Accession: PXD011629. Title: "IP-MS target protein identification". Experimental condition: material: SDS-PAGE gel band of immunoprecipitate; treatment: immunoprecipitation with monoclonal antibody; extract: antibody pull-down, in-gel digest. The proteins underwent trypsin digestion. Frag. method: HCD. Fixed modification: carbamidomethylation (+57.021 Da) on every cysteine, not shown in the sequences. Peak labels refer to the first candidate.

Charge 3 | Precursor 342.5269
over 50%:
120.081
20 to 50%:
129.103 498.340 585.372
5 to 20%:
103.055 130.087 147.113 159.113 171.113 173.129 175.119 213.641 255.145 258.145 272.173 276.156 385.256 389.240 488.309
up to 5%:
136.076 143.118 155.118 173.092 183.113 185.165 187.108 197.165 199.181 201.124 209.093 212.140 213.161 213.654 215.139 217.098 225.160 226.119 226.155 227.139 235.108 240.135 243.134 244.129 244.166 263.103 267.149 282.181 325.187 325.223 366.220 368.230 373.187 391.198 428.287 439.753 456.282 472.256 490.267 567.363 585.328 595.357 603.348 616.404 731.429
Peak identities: imm(F) 120.081, y1-H2O 129.103, y1-NH3 130.087, y1 147.113, y2-H2O 258.145, a2 267.149, y2 276.156, y6²⁺ 366.220, y3 389.240, internal-FDK 391.198, y7²⁺ 439.753, internal-DKVI 456.282, y4 488.309, internal-FDKV 490.267, y5 616.404, y6 731.429
Shortlist:
1. FFDKVIEK, probability 0.99
Chemical formula: C50H76N10O13
Theoretical neutral mass: 1024.5593 Da
Mass error: -0.4 ppm
Backbone bonds with an ion: 7 of 7
Measured neutral mass: 1024.559 Da
Order not shown by the fragments: none